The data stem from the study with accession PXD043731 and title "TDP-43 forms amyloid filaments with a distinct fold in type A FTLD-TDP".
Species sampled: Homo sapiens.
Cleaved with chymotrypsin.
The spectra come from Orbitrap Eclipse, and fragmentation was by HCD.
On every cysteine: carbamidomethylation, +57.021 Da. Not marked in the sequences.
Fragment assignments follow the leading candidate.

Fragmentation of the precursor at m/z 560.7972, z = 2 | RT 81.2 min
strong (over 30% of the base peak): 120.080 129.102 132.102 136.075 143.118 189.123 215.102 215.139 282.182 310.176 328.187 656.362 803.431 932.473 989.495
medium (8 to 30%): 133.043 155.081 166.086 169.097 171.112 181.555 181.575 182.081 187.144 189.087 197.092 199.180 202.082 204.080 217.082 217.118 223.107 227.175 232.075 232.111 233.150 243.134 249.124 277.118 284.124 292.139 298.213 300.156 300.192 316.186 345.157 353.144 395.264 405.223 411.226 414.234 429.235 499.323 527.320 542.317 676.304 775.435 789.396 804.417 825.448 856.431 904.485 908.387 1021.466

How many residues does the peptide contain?
Residues: 10.

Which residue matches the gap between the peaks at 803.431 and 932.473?
The step is 129.042; glutamate (E) has residue mass 129.043 and matches it.

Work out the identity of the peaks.
ion	m/z
immonium F	120.080
y1+	132.102
y2-H2O+	171.112
y2+	189.123
y3-H2O+	300.156
b4+	414.234
a5+	499.323
b5+	527.320
b6+	656.362
a7+	775.435
b7+	803.431
b8+	932.473
b9+	989.495

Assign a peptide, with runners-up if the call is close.
KVGEIEFEGL
Probability: 99%

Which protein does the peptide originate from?
Gamma-adducin (ADD3, Q9UEY8), residues 365 to 374.

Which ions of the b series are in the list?
b4, b5, b6, b7, b8 and b9.